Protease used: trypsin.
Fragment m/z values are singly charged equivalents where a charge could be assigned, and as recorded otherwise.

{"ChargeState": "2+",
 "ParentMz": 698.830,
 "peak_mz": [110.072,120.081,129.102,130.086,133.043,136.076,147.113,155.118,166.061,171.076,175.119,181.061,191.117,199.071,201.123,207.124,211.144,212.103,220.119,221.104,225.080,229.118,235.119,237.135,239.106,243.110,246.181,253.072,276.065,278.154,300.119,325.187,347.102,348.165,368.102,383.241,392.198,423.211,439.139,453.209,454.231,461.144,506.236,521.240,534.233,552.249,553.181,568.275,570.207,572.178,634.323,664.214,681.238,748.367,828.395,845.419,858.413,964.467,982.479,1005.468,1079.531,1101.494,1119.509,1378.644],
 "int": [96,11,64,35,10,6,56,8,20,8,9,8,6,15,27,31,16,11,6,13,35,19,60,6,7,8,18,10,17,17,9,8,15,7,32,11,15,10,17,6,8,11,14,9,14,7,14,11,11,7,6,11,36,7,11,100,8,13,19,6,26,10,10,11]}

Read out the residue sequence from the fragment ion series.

The precursor sits at m/z 698.830 with charge 2+, so the neutral mass is 1395.645 Da.

From the C-terminus, the y series, with water plus one proton (19.018) as its origin:
y1 147.113: +128.095 = K
y2 278.154: +131.041 = M
y3 392.198: +114.044 = N
y4 521.240: +129.042 = E
y5 634.323: +113.083 = L/I
y6 748.367: +114.044 = N
y7 845.419: +97.052 = P
y8 982.479: +137.060 = H
y9 1079.531: +97.052 = P
Spacing between the final y ion and MH+: 317.12 = a gap, perhaps M + W

b series, read from the N-terminus, starting from a proton (1.007):
b(n) 1005.468: +1004.461 = a stretch that the mass alone does not identify
b(n) 1119.509: +114.041 = N
Going from the last b ion to the whole peptide (MH+ minus water): 259.13 = a gap, perhaps K + M

Partial sequence: <317.12>PHPNLENMK. Mass does not tell L from I, so L stands for either.

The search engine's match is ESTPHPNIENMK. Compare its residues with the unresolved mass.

- EST: calculated 317.122, observed 317.12
Peptide mass: 1395.645 Da (calculated).

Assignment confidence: 99%
Fragment assignments: 845.42 = y7, 110.07 = imm. H, 129.10 = y1-H2O, 235.12 = internal-PH, 147.11 = y1, 130.09 = y1-NH3, 207.12 = internal-PH-CO, 1079.53 = y9, 982.48 = y8, 278.15 = y2, 199.07 = b2-H2O, 392.20 = y3, 534.23 = b5-H2O, 964.47 = y8-H2O, 828.40 = y7-NH3, 568.28 = internal-PNIEN, 212.10 = internal-PN, 423.21 = y7++, 1119.51 = b10, 1101.49 = b10-H2O, 300.12 = b3-H2O, 521.24 = y4, 454.23 = internal-PNIE, 858.41 = b8-H2O, 325.19 = internal-PNI, 748.37 = y6, 634.32 = y5, 1005.47 = b9